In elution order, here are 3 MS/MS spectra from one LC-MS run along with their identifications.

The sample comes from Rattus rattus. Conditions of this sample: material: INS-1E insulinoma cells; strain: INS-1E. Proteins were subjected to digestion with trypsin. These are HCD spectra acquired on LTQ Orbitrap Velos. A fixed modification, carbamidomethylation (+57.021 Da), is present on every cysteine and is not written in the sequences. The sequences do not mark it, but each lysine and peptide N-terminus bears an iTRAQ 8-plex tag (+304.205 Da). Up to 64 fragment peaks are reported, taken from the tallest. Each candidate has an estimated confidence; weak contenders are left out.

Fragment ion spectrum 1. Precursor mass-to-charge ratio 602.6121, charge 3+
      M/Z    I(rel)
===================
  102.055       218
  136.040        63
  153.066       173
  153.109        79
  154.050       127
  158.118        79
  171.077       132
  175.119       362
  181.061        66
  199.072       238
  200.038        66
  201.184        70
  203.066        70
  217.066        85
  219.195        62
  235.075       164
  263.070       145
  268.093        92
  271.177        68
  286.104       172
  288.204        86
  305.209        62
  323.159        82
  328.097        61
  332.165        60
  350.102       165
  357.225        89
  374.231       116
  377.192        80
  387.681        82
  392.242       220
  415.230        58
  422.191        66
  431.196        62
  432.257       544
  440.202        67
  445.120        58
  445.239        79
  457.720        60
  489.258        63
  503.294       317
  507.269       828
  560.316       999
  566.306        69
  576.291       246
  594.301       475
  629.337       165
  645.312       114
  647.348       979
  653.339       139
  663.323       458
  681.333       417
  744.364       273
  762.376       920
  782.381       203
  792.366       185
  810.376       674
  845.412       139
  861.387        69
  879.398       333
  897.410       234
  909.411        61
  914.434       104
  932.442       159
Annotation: E immonium = 102.06; y1+ = 175.12; internal DS = 203.07; internal SM(ox)-H2O = 217.07; internal SM(ox) = 235.08; internal M(ox)D = 263.07; y2-NH3+ = 271.18; y2+ = 288.20; cleaved tag = 305.21; internal SM(ox)D = 350.10; y3-H2O+ = 357.23; b1+ = 392.24; y4-NH3+ = 415.23; y4+ = 432.26; b2-H2O+ = 489.26; y5+ = 503.29; b2+ = 507.27; y6+ = 560.32; a3+ = 566.31; b3-H2O+ = 576.29; b3+ = 594.30; y7-H2O+ = 629.34; y7+ = 647.35; a4+ = 653.34; b4-H2O+ = 663.32; b4+ = 681.33; y8-H2O+ = 744.36; y8+ = 762.38; a5+ = 782.38; b5-H2O+ = 792.37; b5+ = 810.38; y9-CH4SO+ = 845.41; b6-H2O+ = 879.40; b6+ = 897.41; y9+ = 909.41; y10-CH4SO+ = 932.44
Likeliest peptide: SDSSESM(ox)DSGAGSIR
Chance of being right: 0.90
Backbone bonds with an ion: 13 of 14 | Termini: one end was not made by the enzyme | Order not shown by the fragments: G12-S13

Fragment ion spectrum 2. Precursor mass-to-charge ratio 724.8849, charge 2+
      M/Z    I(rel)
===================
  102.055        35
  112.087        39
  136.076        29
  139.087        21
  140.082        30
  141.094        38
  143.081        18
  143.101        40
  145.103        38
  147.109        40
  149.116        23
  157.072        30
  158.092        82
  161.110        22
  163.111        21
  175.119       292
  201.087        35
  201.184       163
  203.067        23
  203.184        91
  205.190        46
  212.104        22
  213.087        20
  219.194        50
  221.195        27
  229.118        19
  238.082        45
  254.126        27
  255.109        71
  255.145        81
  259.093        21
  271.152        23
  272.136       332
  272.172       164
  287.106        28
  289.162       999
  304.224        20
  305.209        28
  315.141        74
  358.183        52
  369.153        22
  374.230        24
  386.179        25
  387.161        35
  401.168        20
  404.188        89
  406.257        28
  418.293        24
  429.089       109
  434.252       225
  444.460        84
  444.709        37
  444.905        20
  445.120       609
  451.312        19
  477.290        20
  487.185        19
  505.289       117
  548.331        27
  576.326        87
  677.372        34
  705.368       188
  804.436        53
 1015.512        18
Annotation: E immonium = 102.06; R-NH3 immonium = 112.09; internal AA = 143.08; y1-NH3+ = 158.09; y1+ = 175.12; internal AE = 201.09; internal EV = 229.12; y2-H2O+ = 271.15; y2-NH3+ = 272.14; y2+ = 289.16; cleaved tag = 305.21; y3-H2O+ = 386.18; y3-NH3+ = 387.16; y3+ = 404.19; a1+ = 406.26; b1+ = 434.25; a2+ = 477.29; b2+ = 505.29; a3+ = 548.33; b3+ = 576.33; a4+ = 677.37; b4+ = 705.37; b5+ = 804.44; y9+ = 1015.51
Likeliest peptide: EAAEVLQN(deam)NR
Chance of being right: 0.99
Backbone bonds with an ion: 8 of 9 | Order not shown by the fragments: L6-Q7

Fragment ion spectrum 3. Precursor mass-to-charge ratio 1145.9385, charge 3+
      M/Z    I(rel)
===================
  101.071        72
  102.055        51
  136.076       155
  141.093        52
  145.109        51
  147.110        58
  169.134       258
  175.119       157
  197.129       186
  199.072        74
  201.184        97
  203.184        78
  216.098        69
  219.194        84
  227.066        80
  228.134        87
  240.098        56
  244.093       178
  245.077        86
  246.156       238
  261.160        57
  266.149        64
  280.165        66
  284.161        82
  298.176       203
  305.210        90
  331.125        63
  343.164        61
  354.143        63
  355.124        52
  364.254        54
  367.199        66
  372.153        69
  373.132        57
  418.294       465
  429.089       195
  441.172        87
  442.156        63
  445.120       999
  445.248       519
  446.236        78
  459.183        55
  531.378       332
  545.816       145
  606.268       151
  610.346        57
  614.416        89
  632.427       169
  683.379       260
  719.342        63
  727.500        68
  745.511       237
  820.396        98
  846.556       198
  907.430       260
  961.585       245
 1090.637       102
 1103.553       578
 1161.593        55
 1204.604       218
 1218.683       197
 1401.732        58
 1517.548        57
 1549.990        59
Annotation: Q immonium = 101.07; E immonium = 102.06; internal PV-CO = 169.13; y1+ = 175.12; internal PV = 197.13; internal QS = 216.10; internal DE-H2O = 227.07; internal VQ = 228.13; internal QD = 244.09; internal DE = 245.08; y2+ = 246.16; internal FL = 261.16; internal SPV-H2O = 266.15; internal PVT-H2O = 280.17; internal SPV = 284.16; internal PVT = 298.18; cleaved tag = 305.21; internal DQS = 331.13; internal VQD = 343.16; internal DEQ-H2O = 355.12; internal QDQ = 372.15; internal DEQ = 373.13; b1+ = 418.29; y4+ = 446.24; internal QDQS = 459.18; b2+ = 531.38; y5+ = 606.27; b3-H2O+ = 614.42; b3+ = 632.43; y6+ = 719.34; b4-H2O+ = 727.50; b4+ = 745.51; y7+ = 820.40; b5+ = 846.56; y8+ = 907.43; b6+ = 961.59; b7+ = 1090.64; y10+ = 1103.55; y11+ = 1204.60; b8+ = 1218.68
Likeliest peptide: ILTLTDEQFLVQDQSPVTPVSTLCAEAR
Chance of being right: 0.99
Backbone bonds with an ion: 17 of 27 | Protein match: Vacuolar protein sorting-associated protein 51 homolog (Vps51, A6HZC7) | Termini: one end was not made by the enzyme | Order not shown by the fragments: F9-V17, P19-V20, A25-E26